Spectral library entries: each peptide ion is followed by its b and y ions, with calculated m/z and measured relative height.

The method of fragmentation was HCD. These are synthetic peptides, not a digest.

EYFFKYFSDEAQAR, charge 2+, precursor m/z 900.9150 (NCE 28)
• 1086.485/100 y9
• 923.422/67 y8
• 440.182/38 b3
• 776.353/33 y7
• 1214.580/32 y10
• 293.113/32 b2
• 754.862/26 y12 2+
• 681.328/22 y11 2+
• 878.408/21 b6
• 607.794/21 y10 2+
• 574.294/19 y5
• 1361.648/15 y11
• 836.394/11 y13 2+
• 445.252/9 y4
• 689.321/9 y6
• 587.250/9 b4
• 1025.477/7 b7
• 715.345/5 b5
• 175.119/4 y1
• 1508.717/4 y12
• 1227.536/4 b9
• 246.156/3 y2
• 374.215/3 y3
• 1112.509/1 b8
• 1356.578/1 b10
• 1555.674/1 b12
• 1427.615/1 b11
• 1626.711/1 b13

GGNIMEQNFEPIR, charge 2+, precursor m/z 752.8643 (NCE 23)
• 1163.551/100 y9
• 385.256/95 y3
• 1032.511/70 y8
• 903.468/45 y7
• 342.177/36 b4
• 229.093/34 b3
• 514.298/33 y4
• 775.410/31 y6
• 1120.473/20 b10
• 661.367/19 y5
• 175.119/19 y1
• 473.218/18 b5
• 638.821/13 y10 2+
• 602.260/11 b6
• 991.430/11 b9
• 730.319/10 b7
• 582.279/9 y9 2+
• 1330.610/7 b12
• 844.362/5 b8
• 1276.635/4 y10
• 695.843/4 y11 2+
• 288.203/2 y2
• 115.050/2 b2

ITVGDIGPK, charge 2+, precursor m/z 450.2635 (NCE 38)
• 301.187/100 y3
• 414.271/67 y4
• 244.166/56 y2
• 586.320/46 y6
• 685.388/43 y7
• 786.436/33 y8
• 215.139/15 b2
• 147.113/10 y1
• 529.298/8 y5
• 486.256/1 b5
• 371.229/1 b4
• 343.198/1 y7 2+

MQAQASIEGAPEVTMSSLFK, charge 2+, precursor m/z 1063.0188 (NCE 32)
• 1138.581/100 y10
• 1266.640/66 y12
• 1395.682/46 y13
• 260.106/46 b2
• 1595.799/27 y15
• 331.143/26 b3
• 813.417/24 y7
• 912.486/16 y8
• 1508.766/16 y14
• 530.239/16 b5
• 1666.836/10 y16
• 1209.618/10 y11
• 581.329/8 y5
• 459.202/8 b4
• 294.181/7 y2
• 617.271/6 b6
• 147.113/4 y1

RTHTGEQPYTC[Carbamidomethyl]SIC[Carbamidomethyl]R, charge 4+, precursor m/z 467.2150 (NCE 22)
• 405.696/100 b7 2+
• 535.266/39 y4
• 695.296/32 y5
• 796.344/28 y6
• 391.188/27 b10 3+
• 454.223/21 b8 2+
• 535.754/20 b9 2+
• 448.234/16 y3
• 586.278/14 b10 2+
• 335.150/13 y2
• 810.385/9 b7
• 398.676/4 y6 2+
• 357.505/4 b9 3+
• 395.215/4 b3
• 303.151/3 b8 3+
• 175.119/3 y1
• 682.327/2 b6
• 268.136/2 y4 2+
• 709.810/2 b12 2+
• 666.294/2 b11 2+
• 224.620/2 y3 2+
• 341.667/2 b6 2+
• 528.734/1 y8 2+
• 270.800/1 b7 3+
• 248.635/1 b4 2+
• 198.111/1 b3 2+

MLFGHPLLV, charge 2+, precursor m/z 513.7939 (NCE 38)
• 441.307/100 y4
• 231.170/69 y2
• 245.132/60 b2
• 586.281/50 b5
• 118.086/41 y1
• 782.456/39 y7
• 796.417/24 b7
• 683.333/19 b6
• 895.540/15 y8
• 578.366/12 y5
• 635.388/11 y6
• 344.254/6 y3
• 392.200/5 b3
• 909.502/4 b8
• 449.222/2 b4
• 293.644/2 b5 2+

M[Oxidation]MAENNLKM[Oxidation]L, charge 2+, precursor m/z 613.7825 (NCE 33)
• 279.083/100 b2
• 279.137/83 y2
• 407.232/73 y3
• 350.120/71 b3
• 948.482/57 y8
• 877.445/27 y7
• 820.333/25 b7
• 748.402/22 y6
• 520.316/19 y4
• 707.249/16 b6
• 479.163/12 b4
• 634.359/12 y5
• 132.102/8 y1
• 593.206/7 b5
• 1079.522/7 y9